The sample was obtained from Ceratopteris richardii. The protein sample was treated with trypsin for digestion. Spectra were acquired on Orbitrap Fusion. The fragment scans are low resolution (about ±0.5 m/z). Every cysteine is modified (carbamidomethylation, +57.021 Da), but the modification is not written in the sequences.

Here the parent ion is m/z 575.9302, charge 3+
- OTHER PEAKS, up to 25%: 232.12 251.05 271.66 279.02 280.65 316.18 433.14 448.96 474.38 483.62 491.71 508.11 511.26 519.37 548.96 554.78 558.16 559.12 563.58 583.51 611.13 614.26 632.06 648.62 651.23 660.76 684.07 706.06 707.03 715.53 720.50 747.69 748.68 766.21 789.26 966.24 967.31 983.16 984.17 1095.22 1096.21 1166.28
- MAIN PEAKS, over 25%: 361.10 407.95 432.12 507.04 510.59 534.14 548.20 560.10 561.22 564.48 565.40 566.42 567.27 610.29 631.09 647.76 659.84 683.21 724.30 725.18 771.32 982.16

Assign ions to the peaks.
y2 +GR at 232.12, y3 +E at 361.10, y4 +A at 432.12, y5 +Q at 560.10, y6 +A at 631.09, y6^2 at 316.18, y9^2 +M(ox)EL at 510.59, y11^2 +AQ at 610.29, y12^2 +V at 659.84, y13^2 +E at 724.30, b2 +DY at 279.02, b3 +E at 407.95, b4 +V at 507.04, b6 +AQ at 706.06, b8 +M(ox)E at 982.16, b8^2 at 491.71, b9 +L at 1095.22, b9^2 at 548.20, b10 +A at 1166.28, b10^2 at 583.51, b11^2 +Q at 647.76, b12^2 +A at 683.21, b13^2 +E at 747.69, a2 at 251.05, y4 13C at 433.14, b4 13C at 508.11, y5 13C at 561.22, y6 13C at 632.06, b6 13C at 707.03, b8 13C at 983.16, b9 13C at 1096.21

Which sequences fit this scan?
DYEVAQM(ox)ELAQAEGR - confident

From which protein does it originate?
ATP synthase F1 complex delta/epsilon subunit N-terminal domain-containing protein (KP509_27G006100, A0A8T2RFF7), residues 95 to 109 (shared; other genes: 1).